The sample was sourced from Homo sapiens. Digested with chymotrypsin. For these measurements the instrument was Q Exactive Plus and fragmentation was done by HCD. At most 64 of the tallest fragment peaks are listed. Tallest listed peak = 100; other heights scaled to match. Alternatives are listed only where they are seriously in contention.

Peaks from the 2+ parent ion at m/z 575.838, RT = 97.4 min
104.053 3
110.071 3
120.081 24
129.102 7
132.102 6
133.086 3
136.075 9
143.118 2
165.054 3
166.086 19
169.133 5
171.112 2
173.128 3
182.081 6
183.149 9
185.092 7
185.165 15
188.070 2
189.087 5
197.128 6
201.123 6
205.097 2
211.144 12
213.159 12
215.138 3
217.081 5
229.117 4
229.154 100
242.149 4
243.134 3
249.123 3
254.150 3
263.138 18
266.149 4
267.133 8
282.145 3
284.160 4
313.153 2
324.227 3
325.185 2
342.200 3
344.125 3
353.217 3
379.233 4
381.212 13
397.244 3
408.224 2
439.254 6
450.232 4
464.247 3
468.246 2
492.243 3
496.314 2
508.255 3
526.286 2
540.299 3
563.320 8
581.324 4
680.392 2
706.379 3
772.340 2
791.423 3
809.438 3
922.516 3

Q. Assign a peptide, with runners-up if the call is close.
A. VLEPSPVSLPL (confident)

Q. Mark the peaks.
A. {"y1 +L": 132.102, "y2 +P": 229.154, "b2 +VL": 213.159, "b3 +E": 342.200, "b4 +P": 439.254, "b5 +S": 526.286, "b8 +PVS": 809.438, "b9 +L": 922.516, "y2-H2O": 211.144, "y3-H2O": 324.227, "b8-H2O": 791.423, "a2": 185.165, "int(SPV-H2O)": 266.149, "int(PSP)": 282.145, "int(SPV)": 284.160, "int(PSPV)": 381.212, "int(PVSL)": 397.244, "int(PSPVS)": 468.246, "int(PSPVSL)": 581.324}

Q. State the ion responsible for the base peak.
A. The signal at m/z 229.154 corresponds to y2, namely the last 2 residues (PL), charge 1+.

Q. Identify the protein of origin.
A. RCC1-like G exchanging factor-like protein (RCC1L, Q96I51), residues 158 to 168.

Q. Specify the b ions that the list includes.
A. b2, b3, b4, b5, b8 and b9.

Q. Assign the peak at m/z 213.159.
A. m/z 213.159 is identified as b2, representing the first 2 residues (VL), charge 1+.